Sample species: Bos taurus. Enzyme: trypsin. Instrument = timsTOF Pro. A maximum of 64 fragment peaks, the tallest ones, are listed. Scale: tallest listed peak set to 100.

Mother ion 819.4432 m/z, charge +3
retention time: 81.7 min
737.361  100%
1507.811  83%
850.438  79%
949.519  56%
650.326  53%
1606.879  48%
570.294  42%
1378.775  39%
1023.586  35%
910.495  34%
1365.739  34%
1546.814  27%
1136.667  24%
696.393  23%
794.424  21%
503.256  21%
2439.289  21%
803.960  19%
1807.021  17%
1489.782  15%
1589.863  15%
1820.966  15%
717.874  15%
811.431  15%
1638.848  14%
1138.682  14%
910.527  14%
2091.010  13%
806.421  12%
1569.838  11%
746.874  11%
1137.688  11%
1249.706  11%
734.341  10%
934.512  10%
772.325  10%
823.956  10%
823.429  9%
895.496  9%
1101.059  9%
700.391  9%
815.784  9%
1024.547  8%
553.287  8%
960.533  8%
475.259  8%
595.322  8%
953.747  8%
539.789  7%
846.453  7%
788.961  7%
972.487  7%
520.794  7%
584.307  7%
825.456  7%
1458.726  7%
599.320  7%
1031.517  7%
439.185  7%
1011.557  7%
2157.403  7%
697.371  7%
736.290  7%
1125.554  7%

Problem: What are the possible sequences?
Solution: LGDGAGVLQVLLNQEVLSFAEQR, confident

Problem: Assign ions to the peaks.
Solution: 475.259 [y8^2], 503.256 [y4], 539.789 [y9^2], 570.294 [b7], 650.326 [y5], 737.361 [y6], 811.431 [b9], 850.438 [y7], 910.495 [b10], 949.519 [y8], 1023.586 [b11], 1136.667 [b12], 1378.775 [b14], 1489.782 [b15-18], 1507.811 [b15], 1546.814 [y13], 1589.863 [b16-17], 1606.879 [b16], 1807.021 [b18]

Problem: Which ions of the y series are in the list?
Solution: y4, y5, y6, y7, y8, y9 and y13.

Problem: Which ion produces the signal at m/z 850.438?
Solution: The ion at m/z 850.438 is y7, corresponding to the last 7 residues (LSFAEQR), charge 1+.

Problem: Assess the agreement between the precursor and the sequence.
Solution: Error in ppm: +0.3 (calculated m/z 819.4430).